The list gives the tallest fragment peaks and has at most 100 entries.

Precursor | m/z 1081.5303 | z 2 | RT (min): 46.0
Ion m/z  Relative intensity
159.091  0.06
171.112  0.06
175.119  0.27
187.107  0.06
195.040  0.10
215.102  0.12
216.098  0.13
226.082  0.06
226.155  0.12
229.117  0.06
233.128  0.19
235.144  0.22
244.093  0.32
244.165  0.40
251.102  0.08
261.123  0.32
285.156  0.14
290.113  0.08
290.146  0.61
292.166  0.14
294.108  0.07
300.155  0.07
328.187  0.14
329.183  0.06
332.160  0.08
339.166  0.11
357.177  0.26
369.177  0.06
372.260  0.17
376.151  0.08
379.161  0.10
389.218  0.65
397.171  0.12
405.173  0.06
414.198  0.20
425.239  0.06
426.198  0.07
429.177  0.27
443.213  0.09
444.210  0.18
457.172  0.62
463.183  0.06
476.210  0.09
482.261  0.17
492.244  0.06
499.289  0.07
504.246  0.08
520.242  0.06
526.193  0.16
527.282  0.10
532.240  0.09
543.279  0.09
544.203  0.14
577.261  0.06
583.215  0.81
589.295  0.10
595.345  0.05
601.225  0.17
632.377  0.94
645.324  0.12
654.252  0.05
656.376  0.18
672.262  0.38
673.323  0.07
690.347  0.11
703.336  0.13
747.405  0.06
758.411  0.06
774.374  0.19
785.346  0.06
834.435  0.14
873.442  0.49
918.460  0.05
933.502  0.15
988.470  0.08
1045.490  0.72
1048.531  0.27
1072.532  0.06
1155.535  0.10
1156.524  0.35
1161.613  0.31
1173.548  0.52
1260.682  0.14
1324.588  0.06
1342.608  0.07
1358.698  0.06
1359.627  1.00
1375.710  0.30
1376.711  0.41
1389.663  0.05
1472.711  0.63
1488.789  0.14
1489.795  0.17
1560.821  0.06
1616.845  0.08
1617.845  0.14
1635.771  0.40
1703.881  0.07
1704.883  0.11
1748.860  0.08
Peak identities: y1 +R at 175.12, y2 +D at 290.15, y3 +D at 405.17, y4 +A at 476.21, y5 +L at 589.30, y6 +N at 703.34, y7 +A at 774.37, y8 +V at 873.44, y9 +D at 988.47, y10 +G at 1045.49, y11 +Q at 1173.55, y12 +W at 1359.63, y13 +L at 1472.71, y14 +Y at 1635.77, y15 +L at 1748.86, b2 +GL at 171.11, b3 +N at 285.16, b4 +E at 414.20, b5 +L at 527.28, b6 +Y at 690.35, y11-H2O at 1155.54, y11-NH3 at 1156.52, y12-NH3 at 1342.61, b4-NH3 at 397.17, b6-NH3 at 673.32, a5 at 499.29, parent-H2O²⁺ at 1072.53, internal LAD at 300.16, internal LNE-H2O at 339.17, internal LNE at 357.18, internal NELY at 520.24, immonium W at 159.09
Top hit: GLNELYLWQGDVANLADDR
Conf.: confident, 99%
Alternatives: n/a
Elemental formula: C95H144N26O32
Calculated monoisotopic mass: 2161.0440 Da
Intensity explained: 39%
From protein: Peptidase S41, subfamily S41A unassigned peptidases (Fjoh_0093, A5FNT1)
Position in protein: 42-60
Protein's organism: Flavobacterium johnsoniae
Observed mass: 2161.046 Da
Residues whose order the peaks leave open: G1-L2

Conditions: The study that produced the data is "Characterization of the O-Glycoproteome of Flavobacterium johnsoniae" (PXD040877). Sample source (organism): Flavobacterium johnsoniae UW101. Sample details: strain: UW101; extract: SDS-PAGE gel bands, trypsin digest. Enzymatic digestion was performed using trypsin. MS/MS acquired on Orbitrap Fusion Lumos.